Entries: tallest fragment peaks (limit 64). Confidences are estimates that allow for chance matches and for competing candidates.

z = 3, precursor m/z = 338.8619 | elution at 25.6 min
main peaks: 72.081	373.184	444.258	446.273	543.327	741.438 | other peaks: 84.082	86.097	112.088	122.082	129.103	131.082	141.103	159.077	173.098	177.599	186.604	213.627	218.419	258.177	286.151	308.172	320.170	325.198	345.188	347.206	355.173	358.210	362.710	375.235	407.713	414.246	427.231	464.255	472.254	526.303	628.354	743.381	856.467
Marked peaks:
- y3 +RTV, 375.235
- y4 +A, 446.273
- y5 +P, 543.327
- b2 +RE, 286.151
- b3 +S, 373.184
- b4 +V, 472.254
- y3-NH3, 358.210
- y5-NH3, 526.303
- b3-H2O, 355.173
- a3, 345.188
- a4, 444.258
- int PAR, 325.198
- imm. V, 72.081
- imm. R-NH3, 112.088
Putative peptide: RESVPARTV (99%)
Formula: C42H75N15O14
Monoisotopic mass: 1013.5618 Da
Mass error: +2.0 ppm
Matched intensity: 67%
Bonds covered: 5 of 8
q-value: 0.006
Order not shown by the fragments: R1-E2, R7-V9

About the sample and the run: Species sampled: Homo sapiens. Sample details: extract: MHC class I immunoprecipitated peptides. No enzymatic digestion preceded the measurement of these peptides. Instrument | orbitrap.